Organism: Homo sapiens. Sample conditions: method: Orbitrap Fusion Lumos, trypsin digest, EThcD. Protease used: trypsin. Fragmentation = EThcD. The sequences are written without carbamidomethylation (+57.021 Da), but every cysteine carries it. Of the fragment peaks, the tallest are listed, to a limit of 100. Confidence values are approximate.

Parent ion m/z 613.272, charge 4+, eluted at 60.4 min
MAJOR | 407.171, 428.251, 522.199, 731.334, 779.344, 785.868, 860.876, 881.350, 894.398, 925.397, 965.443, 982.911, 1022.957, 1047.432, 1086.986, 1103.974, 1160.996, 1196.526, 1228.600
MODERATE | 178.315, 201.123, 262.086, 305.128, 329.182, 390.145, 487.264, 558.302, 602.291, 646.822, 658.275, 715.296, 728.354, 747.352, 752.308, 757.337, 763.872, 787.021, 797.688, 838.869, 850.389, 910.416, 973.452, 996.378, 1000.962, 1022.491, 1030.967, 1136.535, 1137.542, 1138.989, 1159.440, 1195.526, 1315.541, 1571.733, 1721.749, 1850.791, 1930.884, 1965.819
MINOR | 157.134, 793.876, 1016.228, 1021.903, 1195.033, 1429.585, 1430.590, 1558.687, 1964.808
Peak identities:
- 982.911: c15 2+
- 1160.996: c18 2+
- 1022.957: z16 2+
- 860.876: c13 2+
- 881.350: c7
- 925.397: c14 2+
- 407.171: c3
- 731.334: z6
- 1103.974: c17 2+
- 1047.432: c16 2+
- 965.443: z15 2+
- 779.344: c12 2+
- 522.199: c4
- 894.398: z7
- 785.868: z12 2+
- 1086.986: z17 2+
- 487.264: z4
- 910.416: y7
- 1022.491: z8
- 646.822: z10 2+
- 715.296: c11 2+
- 1571.733: z12+H
- 262.086: b2
- 602.291: z5
- 728.354: z11 2+
- 752.308: c6
- 850.389: z13 2+
- 1030.967: y16 2+
- 1159.440: c9
- 996.378: c8
- 1315.541: c10
- 747.352: y6
- 973.452: y15 2+
- 1930.884: z15+H
- 1137.542: z9+H
- 390.145: b3
- 658.275: c10 2+
- 1136.535: z9
- 793.876: y12 2+
- 1430.590: c11 13C
- 1429.585: c11
- 1964.808: c15
Likeliest peptide: NM(ox)QDMVEDYRNKYEDEINK
Probability correct: 0.99
Mods: oxidation on M2
Theoretical neutral mass: 2449.0526 Da
Bonds covered: 16 of 18